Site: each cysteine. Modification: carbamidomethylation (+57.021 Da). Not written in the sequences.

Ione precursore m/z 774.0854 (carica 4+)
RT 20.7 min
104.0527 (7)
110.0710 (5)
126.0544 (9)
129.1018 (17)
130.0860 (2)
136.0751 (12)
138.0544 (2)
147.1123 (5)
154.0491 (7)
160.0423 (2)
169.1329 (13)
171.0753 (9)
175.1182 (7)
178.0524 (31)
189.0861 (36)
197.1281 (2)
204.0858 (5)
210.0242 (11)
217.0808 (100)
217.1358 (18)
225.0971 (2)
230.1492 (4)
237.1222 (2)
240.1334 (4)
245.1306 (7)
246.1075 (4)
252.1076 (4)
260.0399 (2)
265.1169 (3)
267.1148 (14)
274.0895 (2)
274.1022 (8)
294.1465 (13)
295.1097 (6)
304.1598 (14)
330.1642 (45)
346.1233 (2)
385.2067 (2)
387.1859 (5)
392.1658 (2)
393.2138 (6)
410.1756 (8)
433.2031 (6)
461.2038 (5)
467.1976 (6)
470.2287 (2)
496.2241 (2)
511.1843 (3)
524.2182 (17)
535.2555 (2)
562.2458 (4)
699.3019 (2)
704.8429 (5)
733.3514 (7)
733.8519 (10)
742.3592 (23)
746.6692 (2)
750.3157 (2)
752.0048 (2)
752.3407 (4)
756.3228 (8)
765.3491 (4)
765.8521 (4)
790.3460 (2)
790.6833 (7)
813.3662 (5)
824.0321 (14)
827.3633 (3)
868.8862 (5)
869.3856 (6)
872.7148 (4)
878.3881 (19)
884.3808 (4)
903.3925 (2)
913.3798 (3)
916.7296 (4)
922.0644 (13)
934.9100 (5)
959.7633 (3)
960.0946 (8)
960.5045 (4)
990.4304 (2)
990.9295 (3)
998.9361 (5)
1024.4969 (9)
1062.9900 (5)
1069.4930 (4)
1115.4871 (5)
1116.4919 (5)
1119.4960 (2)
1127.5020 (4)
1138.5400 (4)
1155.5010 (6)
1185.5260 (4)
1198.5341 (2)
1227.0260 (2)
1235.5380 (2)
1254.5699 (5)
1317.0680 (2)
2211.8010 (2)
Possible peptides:
#1 SEIMYTDEKQDQCGPLEK[Glutaryl]QHEEER, 90%
Share of listed intensity explained: 59%; Bond coverage: 20 of 23; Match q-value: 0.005; Source protein: Lipocalin/cytosolic fatty-acid binding domain-containing protein (LOC100050100, A0A9L0RPN5); Protein's organism: Equus caballus; Measured neutral mass: 3092.312 Da
Peak identities: 175.1182 (y1+) | 304.1598 (y2+) | 433.2031 (y3+) | 562.2458 (y4+) | 699.3019 (y5+) | 827.3633 (y6+) | 1069.4930 (y7+) | 535.2555 (y7++) | 1198.5341 (y8+) | 704.8429 (y10++) | 470.2287 (y10+++) | 733.3514 (y11++) | 813.3662 (y12++) | 934.9100 (y14++) | 998.9361 (y15++) | 1062.9900 (y16++) | 1127.5020 (y17++) | 752.0048 (y17+++) | 790.3460 (y18+++) | 1235.5380 (y19++) | 824.0321 (y19+++) | 1317.0680 (y20++) | 878.3881 (y20+++) | 922.0644 (y21+++) | 959.7633 (y22+++) | 217.0808 (b2+) | 330.1642 (b3+) | 461.2038 (b4+) | 756.3228 (b18+++) | 868.8862 (y13-NH3++) | 990.4304 (y15-NH3++) | 1227.0260 (y19-NH3++) | 189.0861 (a2+) | 217.1358 (IM-CO internal) | 237.1222 (YT-CO internal) | 245.1306 (IM internal) | 265.1169 (YT internal) | 267.1148 (MY-CO internal) | 295.1097 (MY internal) | 346.1233 (TDE internal) | 511.1843 (MYTD internal) | 104.0527 (Imm-M) | 110.0710 (Imm-H) | 136.0751 (Imm-Y) | 733.8519 (y11++ M+1) | 752.3407 (y17+++ M+1) | 869.3856 (y13-NH3++ M+1) | 960.0946 (y22+++ M+1) | 990.9295 (y15-NH3++ M+1)

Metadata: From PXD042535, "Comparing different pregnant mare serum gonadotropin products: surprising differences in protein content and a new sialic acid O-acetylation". Derived from Equus caballus. The peptides come from proteins digested with trypsin. Recorded on Q Exactive.